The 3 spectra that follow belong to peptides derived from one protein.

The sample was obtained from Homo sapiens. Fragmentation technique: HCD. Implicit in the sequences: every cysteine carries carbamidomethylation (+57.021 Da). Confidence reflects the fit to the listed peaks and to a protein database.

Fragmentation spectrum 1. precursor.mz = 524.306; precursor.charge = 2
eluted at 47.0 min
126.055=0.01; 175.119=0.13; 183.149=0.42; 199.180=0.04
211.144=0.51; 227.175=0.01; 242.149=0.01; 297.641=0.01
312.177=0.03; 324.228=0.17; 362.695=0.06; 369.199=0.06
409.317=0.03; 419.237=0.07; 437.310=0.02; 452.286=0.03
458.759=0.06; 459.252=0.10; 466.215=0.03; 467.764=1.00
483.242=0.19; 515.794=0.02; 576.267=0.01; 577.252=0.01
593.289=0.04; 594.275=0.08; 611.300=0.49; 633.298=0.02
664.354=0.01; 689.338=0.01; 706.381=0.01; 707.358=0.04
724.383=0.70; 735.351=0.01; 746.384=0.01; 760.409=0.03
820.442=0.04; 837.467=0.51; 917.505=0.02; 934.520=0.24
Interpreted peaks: 175.12 -> y_1, 183.15 -> a_2, 199.18 -> int LI-CO, 211.14 -> b_2, 227.18 -> int LI, 242.15 -> int IQ, 297.64 -> y_5-NH3 2+, 312.18 -> y_2, 324.23 -> b_3, 362.70 -> y_6 2+, 369.20 -> y_3, 409.32 -> a_4, 419.24 -> y_7 2+, 437.31 -> b_4, 452.29 -> int PLIQ, 459.25 -> y_8-NH3 2+, 466.22 -> y_4-NH3, 467.76 -> y_8 2+, 483.24 -> y_4, 515.79 -> p-NH3 2+, 594.28 -> y_5-NH3, 611.30 -> y_5, 707.36 -> y_6-NH3, 724.38 -> y_6, 820.44 -> y_7-NH3, 837.47 -> y_7, 934.52 -> y_8
Peptide: IPLIQNGHR (firm, 99%)

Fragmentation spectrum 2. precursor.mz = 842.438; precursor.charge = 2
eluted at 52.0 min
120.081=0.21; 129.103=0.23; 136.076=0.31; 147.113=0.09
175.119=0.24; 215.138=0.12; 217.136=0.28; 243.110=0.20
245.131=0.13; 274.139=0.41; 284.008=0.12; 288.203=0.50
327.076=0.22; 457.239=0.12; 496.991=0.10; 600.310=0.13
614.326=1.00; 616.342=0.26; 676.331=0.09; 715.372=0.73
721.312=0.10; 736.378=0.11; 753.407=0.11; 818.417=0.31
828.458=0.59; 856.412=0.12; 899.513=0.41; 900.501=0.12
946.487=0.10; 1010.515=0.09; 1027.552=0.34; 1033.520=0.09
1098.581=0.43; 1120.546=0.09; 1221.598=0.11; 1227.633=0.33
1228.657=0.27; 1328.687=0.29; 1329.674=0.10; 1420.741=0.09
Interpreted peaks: 175.12 -> y_1, 215.14 -> int LT, 243.11 -> b_3, 457.24 -> b_5, 614.33 -> y_6, 715.37 -> y_7, 828.46 -> y_8, 856.41 -> b_9, 1027.55 -> y_10, 1098.58 -> y_11, 1227.63 -> y_12, 1328.69 -> y_13
Peptide: GANLTEAQALTPTGPSR (firm, 99%)

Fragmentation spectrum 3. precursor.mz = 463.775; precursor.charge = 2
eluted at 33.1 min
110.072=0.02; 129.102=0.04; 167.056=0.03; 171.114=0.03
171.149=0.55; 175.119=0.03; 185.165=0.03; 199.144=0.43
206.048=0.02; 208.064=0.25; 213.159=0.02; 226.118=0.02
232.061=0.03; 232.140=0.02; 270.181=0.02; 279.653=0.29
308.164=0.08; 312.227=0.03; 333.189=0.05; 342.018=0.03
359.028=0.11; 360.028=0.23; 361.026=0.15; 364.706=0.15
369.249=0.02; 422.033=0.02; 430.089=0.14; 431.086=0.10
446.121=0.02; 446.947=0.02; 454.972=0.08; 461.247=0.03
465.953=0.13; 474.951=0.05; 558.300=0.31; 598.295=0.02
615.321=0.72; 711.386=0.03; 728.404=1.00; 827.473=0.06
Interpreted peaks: 171.11 -> int LG, 171.15 -> a_2, 175.12 -> y_1, 185.17 -> int VL-CO, 199.14 -> b_2, 213.16 -> int VL, 226.12 -> int PQ, 232.14 -> y_2, 270.18 -> int VLG, 279.65 -> y_5 2+, 308.16 -> y_6 2+, 312.23 -> b_3, 333.19 -> y_3, 364.71 -> y_7 2+, 369.25 -> b_4, 461.25 -> y_4, 558.30 -> y_5, 598.30 -> y_6-NH3, 615.32 -> y_6, 728.40 -> y_7, 827.47 -> y_8
Peptide: VVLGPQTGR (firm, 99%)

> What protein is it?
G-patch domain and KOW motifs-containing protein (GPKOW, Q92917).

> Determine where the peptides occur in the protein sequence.
IPLIQNGHR (71-79), GANLTEAQALTPTGPSR (206-222), VVLGPQTGR (424-432).

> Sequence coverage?
covered=35; length=476 residues; coverage=7%